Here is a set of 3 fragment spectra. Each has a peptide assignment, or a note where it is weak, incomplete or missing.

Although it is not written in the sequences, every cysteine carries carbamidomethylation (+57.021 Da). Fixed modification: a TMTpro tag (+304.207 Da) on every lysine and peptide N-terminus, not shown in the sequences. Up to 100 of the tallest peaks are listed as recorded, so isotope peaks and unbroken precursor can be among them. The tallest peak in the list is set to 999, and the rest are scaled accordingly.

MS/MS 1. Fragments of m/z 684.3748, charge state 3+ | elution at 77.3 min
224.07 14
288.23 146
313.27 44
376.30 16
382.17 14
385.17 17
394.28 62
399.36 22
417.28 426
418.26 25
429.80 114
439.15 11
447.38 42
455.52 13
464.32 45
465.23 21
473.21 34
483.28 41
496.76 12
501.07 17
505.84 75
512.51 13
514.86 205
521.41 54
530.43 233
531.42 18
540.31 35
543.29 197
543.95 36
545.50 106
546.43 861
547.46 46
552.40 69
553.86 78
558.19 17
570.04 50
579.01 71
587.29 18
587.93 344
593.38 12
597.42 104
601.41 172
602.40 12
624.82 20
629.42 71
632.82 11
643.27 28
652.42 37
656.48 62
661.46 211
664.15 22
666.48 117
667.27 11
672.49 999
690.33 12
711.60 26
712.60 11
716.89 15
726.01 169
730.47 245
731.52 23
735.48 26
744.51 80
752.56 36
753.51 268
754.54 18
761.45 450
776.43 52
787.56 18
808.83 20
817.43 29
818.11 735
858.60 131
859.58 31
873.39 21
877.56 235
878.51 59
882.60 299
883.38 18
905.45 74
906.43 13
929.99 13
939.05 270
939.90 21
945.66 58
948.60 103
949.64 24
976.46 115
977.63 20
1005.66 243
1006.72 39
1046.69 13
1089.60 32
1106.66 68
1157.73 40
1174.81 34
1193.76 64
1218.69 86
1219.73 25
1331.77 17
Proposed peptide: AAVPSGASTGAFEAIELR (prob. 99%)
Mods: only the fixed ones; Error: +0.3 ppm; Protein match: Enolase (eno, A0A5P2BAX4); Protein's organism: Streptomyces venezuelae; Residues whose order the peaks leave open: A1-A2, P4-G6, F12-E13
Annotation: 546.43: b3, 818.11: b15^2, 761.45: b14^2, 417.28: y3, 587.93: b11^2, 882.60: b16^2, 939.05: b17^2, 753.51: y15^2, 730.47: y6 or b5, 1005.66: y9, 877.56: y7, 530.43: y4, 661.46: y13^2 or b12^2, 514.86: b9-H2O^2, 543.29: b10-H2O^2, 601.41: y5, 726.01: b13^2, 288.23: y2, 858.60: b7, 429.80: b7^2, 597.42: y11^2, 948.60: y8, 744.51: y15-H2O^2, 553.86: y10^2, 552.40: b10^2, 1106.66: y10, 1193.76: y11, 878.51: y7 iso1, 945.66: b8, 547.46: b3 iso1, 447.38: b2, 1006.72: y9 iso1, 1174.81: b11, 1089.60: y10-NH3, 418.26: y3 iso1, 949.64: y8 iso1, 399.36: y3-H2O, 531.42: y4 iso1, 787.56: b6, 1046.69: b9, 602.40: y5 iso1

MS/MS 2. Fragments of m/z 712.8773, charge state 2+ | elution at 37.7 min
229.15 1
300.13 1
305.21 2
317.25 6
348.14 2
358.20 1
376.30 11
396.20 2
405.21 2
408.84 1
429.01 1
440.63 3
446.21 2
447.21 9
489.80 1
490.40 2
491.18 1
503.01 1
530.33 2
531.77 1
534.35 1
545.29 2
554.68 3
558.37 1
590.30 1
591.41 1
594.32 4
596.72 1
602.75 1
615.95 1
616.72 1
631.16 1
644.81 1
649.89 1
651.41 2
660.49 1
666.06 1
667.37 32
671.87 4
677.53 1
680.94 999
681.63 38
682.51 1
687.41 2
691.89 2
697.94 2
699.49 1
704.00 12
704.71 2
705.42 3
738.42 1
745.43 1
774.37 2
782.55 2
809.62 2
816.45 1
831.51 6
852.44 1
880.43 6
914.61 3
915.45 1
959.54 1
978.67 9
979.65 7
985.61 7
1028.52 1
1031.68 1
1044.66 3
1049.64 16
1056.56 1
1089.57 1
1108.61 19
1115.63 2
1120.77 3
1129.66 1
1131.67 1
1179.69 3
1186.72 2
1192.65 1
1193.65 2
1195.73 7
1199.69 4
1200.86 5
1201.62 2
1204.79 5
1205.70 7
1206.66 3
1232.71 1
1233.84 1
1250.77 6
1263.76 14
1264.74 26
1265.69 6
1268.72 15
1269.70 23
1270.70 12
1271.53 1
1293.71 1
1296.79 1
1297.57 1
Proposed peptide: ASM(+15.99)GAAAVEAAR (prob. 85%)
Mods: oxidation on M3; Error: -1.0 ppm; Protein match: Biotin-dependent 3-methylcrotonyl-coenzyme A carboxylase alpha1 subunit (DEJ46_25680, A0A5P2AVA8); Protein's organism: Streptomyces venezuelae; Residues whose order the peaks leave open: A1-G4, A5-R12
Annotation: 667.37: b4

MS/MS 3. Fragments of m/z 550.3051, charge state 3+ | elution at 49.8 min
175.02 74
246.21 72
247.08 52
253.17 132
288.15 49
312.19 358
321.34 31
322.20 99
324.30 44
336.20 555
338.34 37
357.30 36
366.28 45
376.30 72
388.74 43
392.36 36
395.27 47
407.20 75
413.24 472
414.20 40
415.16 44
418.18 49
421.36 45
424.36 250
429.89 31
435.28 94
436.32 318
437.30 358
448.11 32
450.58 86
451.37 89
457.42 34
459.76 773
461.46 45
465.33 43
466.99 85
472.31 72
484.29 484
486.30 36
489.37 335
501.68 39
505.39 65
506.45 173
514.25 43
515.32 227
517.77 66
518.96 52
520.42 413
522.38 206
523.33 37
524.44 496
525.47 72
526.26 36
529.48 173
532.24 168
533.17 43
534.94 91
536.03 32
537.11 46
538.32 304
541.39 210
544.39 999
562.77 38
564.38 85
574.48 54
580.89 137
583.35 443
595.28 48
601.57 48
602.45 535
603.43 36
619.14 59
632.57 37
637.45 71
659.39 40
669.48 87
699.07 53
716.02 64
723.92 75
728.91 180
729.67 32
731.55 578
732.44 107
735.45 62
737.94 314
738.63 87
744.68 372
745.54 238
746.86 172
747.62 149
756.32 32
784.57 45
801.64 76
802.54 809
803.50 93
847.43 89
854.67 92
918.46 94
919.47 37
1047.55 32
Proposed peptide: ALLEADVAYHSR (prob. 55%)
Annotation: 802.54: b5, 459.76: y8^2 or b6^2, 731.55: b4, 602.45: b3, 524.44: y9^2, 489.37: b2, 737.94: b11^2, 424.36: y7^2, 515.32: y9-H2O^2, 728.91: b11-H2O^2, 580.89: y10^2, 918.46: y8, 803.50: b5 iso1, 847.43: y7, 175.02: y1, 376.30: b1, 637.45: y11^2, 574.48: a3, 784.57: b5-H2O, 461.46: a2, 919.47: y8 iso1, 603.43: b3 iso1, 1047.55: y9

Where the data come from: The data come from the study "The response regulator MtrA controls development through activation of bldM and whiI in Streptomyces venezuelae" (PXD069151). The biological material was derived from Streptomyces venezuelae. The study asks how the response regulator MtrA controls development in Streptomyces venezuelae, whose deletion mutant is bald on R2YE but sporulates on MYM agar. Wild-type and mtrA deletion strains were grown on MYM or R2YE (without glucose) agar and compared by TMT-multiplexed proteomics. Mycelium from 5-day agar colonies lysed (SDS, French press, boiling), methanol/chloroform precipitated, trypsin digested, TMT16plex (12 channels) labelled, pooled, high-pH reversed-phase fractionated, analysed on Orbitrap Eclipse with RTS. Sample details: strain: NRRL B-65442; material: mycelium from agar colonies; time: 5 days; mixed channels: wild type and mtrA deletion, each on MYM agar and R2YE agar; genome: NZ_CP018074.1. Digested with trypsin. Note that the data were acquired on Orbitrap Eclipse with CID fragmentation. Fragment m/z values are accurate only to about 0.5.